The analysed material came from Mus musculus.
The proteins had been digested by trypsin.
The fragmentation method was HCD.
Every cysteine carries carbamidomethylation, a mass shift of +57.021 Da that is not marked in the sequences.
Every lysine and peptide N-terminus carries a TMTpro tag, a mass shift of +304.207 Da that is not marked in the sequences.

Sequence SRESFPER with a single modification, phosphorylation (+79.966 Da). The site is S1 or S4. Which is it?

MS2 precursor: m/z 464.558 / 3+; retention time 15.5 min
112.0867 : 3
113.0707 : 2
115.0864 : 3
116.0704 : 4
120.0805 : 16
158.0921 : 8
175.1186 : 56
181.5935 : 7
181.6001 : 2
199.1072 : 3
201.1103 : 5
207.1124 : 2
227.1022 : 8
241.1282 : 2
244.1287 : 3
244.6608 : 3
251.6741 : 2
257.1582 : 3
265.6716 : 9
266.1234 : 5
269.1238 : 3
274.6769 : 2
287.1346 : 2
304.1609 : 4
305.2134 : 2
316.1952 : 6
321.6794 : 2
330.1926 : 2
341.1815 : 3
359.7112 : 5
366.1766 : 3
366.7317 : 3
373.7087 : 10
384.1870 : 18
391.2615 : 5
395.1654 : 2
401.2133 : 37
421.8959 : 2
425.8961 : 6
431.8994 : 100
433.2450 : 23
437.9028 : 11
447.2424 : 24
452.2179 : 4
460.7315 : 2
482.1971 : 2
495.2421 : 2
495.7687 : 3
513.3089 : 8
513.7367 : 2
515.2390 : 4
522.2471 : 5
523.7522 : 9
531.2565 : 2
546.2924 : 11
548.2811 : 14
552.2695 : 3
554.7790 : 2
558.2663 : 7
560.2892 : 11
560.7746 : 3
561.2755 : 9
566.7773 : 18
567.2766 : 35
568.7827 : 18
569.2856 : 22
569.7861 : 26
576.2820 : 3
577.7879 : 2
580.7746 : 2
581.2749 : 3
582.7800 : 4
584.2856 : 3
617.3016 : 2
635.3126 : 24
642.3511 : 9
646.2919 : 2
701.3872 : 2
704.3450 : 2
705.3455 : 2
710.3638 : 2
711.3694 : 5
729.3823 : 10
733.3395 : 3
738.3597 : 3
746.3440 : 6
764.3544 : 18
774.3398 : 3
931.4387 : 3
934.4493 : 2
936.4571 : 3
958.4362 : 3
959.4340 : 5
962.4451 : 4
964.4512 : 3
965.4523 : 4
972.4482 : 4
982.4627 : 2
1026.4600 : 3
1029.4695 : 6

The site is S1, and the peptide is written S[Phospho]RESFPER. y7^2+ at 460.7315, y5 at 635.3126 and y6 at 764.3544: consistent with S1, not with S4.

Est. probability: 99%
Peak annotations: {"112.0867": "immonium R-NH3", "120.0805": "immonium F", "158.0921": "y1-NH3", "175.1186": "y1", "199.1072": "int PE-CO", "201.1103": "y3^2+", "227.1022": "int PE", "265.6716": "b2-H3PO4^2+", "287.1346": "y2-NH3", "304.1609": "y2", "305.2134": "tag ion", "330.1926": "b3-H3PO4^2+", "373.7087": "b4-H3PO4^2+", "384.1870": "y3-NH3", "401.2133": "y3", "431.8994": "precursor-H3PO4^3+", "447.2424": "b5-H3PO4^2+", "452.2179": "y7-NH3^2+", "460.7315": "y7^2+", "495.7687": "b6-H3PO4^2+", "531.2565": "y4-NH3", "548.2811": "y4", "560.2892": "b7-H3PO4^2+", "617.3016": "y5-H2O", "635.3126": "y5", "746.3440": "y6-H2O", "764.3544": "y6"}